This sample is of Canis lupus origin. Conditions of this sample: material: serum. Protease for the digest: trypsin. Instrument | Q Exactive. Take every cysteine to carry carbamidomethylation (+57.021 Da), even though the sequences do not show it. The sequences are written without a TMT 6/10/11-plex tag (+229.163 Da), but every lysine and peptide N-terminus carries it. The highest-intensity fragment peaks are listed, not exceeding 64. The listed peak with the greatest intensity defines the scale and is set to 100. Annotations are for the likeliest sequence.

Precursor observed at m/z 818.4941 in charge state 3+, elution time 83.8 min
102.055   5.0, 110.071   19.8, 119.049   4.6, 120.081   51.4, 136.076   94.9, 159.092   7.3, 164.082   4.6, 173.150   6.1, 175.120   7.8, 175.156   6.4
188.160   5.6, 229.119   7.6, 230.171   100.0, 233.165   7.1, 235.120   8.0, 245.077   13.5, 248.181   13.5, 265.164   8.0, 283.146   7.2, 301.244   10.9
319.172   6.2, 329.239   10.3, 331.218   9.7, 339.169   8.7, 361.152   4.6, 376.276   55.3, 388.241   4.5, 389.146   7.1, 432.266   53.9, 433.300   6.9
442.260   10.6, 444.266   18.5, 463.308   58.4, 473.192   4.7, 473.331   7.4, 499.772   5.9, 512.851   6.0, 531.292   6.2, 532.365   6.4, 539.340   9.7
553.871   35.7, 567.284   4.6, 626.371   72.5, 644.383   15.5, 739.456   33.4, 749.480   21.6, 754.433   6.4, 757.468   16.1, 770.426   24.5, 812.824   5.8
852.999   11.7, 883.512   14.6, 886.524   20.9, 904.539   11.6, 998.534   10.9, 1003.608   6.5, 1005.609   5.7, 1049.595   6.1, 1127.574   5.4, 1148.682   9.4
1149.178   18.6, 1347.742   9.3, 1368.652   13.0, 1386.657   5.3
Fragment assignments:
* 376.276 = y1
* 539.340 = y2
* 749.480 = y4
* 553.871 = y5++
* 1005.609 = y13++
* 329.239 = b1
* 444.266 = b2
* 531.292 = b3
* 644.383 = b4
* 757.468 = b5
* 904.539 = b6
* 1003.608 = b7
* 1347.742 = b10
* 852.999 = b11++
* 626.371 = b4-H2O
* 739.456 = b5-H2O
* 886.524 = b6-H2O
* 301.244 = a1
* 812.824 = p-NH3+++
* 120.081 = F immonium
* 136.076 = Y immonium
* 230.171 = intact tag
Proposed sequence: VDSLIFVQTDKPIYK [high, 99%]
PTMs: only the fixed ones | Molecular formula: C107[13C]12H192N21[15N]3O30 | Calculated monoisotopic mass: 2452.4550 Da | Explained intensity: 58% | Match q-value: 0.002 | Residues the ladder does not order: Q8-D10, P12-I13